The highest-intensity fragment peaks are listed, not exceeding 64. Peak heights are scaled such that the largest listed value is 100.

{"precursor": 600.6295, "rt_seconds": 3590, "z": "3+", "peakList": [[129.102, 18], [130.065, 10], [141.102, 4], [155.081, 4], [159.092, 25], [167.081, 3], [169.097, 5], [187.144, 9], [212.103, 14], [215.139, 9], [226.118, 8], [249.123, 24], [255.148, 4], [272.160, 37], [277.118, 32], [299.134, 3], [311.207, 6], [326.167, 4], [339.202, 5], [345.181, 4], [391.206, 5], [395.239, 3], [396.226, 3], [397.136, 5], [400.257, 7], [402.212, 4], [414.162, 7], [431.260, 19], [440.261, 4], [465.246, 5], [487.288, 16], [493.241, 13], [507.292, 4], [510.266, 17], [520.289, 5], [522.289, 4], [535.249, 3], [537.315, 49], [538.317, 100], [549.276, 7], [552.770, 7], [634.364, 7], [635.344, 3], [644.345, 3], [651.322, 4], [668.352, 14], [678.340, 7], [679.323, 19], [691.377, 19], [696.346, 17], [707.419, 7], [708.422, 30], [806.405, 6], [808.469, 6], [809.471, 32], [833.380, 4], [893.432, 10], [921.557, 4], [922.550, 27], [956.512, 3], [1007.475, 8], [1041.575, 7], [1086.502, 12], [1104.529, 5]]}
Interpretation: PAGLGNWPNSDGFSKPGV (confidence 99%)
Monoisotopic mass: 1798.8638 Da; Backbone bonds with an ion: 13 of 17; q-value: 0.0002; Protein: WSC domain-containing protein (SMACR_04850, A0A8S8ZXU5); Location: 878-895; Measured neutral mass: 1798.867 Da; Cleavage: one end was not made by the enzyme
What each peak is:
- 141.102: a2
- 159.092: imm(W)
- 169.097: b2
- 226.118: b3
- 272.160: y3
- 299.134: internal-PNS
- 311.207: a4
- 339.202: b4
- 396.226: b5
- 400.257: y4
- 414.162: internal-PNSD
- 487.288: y5
- 493.241: b6-NH3
- 510.266: b6
- 552.770: y11++
- 668.352: a7
- 678.340: b7-H2O
- 679.323: b7-NH3
- 691.377: y7
- 696.346: b7
- 806.405: y8
- 833.380: b17-NH3++
- 893.432: y9
- 1007.475: y10
- 1104.529: y11

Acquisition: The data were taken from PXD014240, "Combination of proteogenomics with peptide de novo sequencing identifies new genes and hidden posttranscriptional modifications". Species of origin: Sordaria macrospora. Experimental condition: strain: R19027 (wild type); genotype: wild type; genome: PRJNA391581; material: mycelium; time: 7 days; medium: BMM liquid medium; method: trypsin digestion, pH 8. enzyme=trypsin.